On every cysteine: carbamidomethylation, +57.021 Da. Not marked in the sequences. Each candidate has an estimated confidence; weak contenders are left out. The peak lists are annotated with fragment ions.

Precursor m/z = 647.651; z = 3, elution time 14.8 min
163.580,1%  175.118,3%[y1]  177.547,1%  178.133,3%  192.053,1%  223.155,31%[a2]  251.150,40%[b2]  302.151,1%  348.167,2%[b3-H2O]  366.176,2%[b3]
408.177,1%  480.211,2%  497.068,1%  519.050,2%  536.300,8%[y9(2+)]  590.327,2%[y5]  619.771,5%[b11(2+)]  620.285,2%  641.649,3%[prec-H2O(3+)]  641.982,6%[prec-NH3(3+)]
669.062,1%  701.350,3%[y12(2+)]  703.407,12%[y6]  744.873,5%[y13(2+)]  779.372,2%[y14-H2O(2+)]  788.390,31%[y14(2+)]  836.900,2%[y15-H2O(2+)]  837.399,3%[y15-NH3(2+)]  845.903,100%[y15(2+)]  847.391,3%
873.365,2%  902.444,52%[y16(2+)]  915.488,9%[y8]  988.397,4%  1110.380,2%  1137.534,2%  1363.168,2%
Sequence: HLDSSSNERPDISSIQR
Assignment confidence: firm
Formula: C78H129N27O31 | Theoretical neutral mass: 1939.9348 Da | Share of listed intensity explained: 91% | Backbone bonds with an ion: 10 of 16 | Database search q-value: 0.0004 | From protein: Cytosolic purine 5'-nucleotidase (NT5C2, P49902) | Protein positions: 405-421 | Precursor neutral mass: 1939.931 Da | Residues the ladder does not order: S6-E8, P10-D11, S13-Q16

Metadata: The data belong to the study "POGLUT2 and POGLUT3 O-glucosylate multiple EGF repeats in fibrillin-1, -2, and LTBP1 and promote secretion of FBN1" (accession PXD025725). The origin of the sample is Homo sapiens. Sample details: strain: HEK293T; material: recombinant protein purified from conditioned medium; genotype: wild type; protein: FBN2 C-terminal fragment. The peptides come from proteins digested with trypsin. Fragmentation: HCD; instrument: Q Exactive.